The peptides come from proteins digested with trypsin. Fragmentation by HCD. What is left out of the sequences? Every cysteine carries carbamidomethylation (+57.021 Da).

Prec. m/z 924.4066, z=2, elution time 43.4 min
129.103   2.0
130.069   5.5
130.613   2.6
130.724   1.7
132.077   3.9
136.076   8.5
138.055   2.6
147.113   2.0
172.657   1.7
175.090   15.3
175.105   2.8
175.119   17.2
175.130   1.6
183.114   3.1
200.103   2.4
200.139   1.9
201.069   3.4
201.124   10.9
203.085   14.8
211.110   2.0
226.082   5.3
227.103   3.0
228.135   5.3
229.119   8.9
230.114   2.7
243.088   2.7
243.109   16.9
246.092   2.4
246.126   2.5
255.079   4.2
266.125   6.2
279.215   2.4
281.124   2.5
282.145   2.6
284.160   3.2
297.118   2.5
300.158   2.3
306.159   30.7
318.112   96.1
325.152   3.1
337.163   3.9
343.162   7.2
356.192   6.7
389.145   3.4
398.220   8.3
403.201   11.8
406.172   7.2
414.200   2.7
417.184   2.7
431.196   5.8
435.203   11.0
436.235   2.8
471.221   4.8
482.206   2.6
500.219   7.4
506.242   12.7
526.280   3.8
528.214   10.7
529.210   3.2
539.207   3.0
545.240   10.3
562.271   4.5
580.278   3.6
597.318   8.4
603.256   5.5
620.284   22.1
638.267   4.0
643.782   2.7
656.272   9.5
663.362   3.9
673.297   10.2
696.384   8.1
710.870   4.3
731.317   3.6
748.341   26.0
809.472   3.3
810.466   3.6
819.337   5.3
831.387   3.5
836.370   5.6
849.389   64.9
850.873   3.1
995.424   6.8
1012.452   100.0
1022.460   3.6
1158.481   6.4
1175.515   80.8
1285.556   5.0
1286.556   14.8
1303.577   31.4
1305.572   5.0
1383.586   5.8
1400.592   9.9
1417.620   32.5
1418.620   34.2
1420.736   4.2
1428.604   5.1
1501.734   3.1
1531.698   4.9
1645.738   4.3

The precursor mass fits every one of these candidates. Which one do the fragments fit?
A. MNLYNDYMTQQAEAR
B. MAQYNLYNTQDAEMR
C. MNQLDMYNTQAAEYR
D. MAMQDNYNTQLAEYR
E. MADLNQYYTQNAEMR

MADLNQYYTQNAEMR, option E.

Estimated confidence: near certain
Identified fragments: 1012.452 y(8), 318.112 b(3), 1175.515 y(9), 849.389 y(7), 1418.620 y(11) M+1, 1417.620 y(11), 1303.577 y(10), 306.159 y(2), 748.341 y(6), 620.284 y(5), 175.119 y(1), 243.109 int(NQ), 175.090 a(2), 203.085 b(2), 1286.556 y(10)-NH3, 506.242 y(4), 403.201 a(4), 435.203 y(3), 201.124 int(DL-CO), 528.214 b(5)-NH3, 545.240 b(5), 673.297 b(6), 1400.592 y(11)-NH3, 656.272 b(6)-NH3, 229.119 int(DL), 136.076 immonium Y, 343.162 int(DLN), 406.172 int(NQY), 995.424 y(8)-NH3, 356.192 int(LNQ), 1158.481 y(9)-NH3, 431.196 b(4), 836.370 b(7), 603.256 y(5)-NH3, 819.337 b(7)-NH3, 228.135 int(LN), 1285.556 y(10)-H2O, 471.221 int(DLNQ), 1645.738 y(13), 731.317 y(6)-NH3, 831.387 y(7)-H2O, 643.782 y(10)-NH3++, 230.114 int(TQ), 414.200 int(ADLN), 300.158 int(ADL), 200.139 int(LN-CO)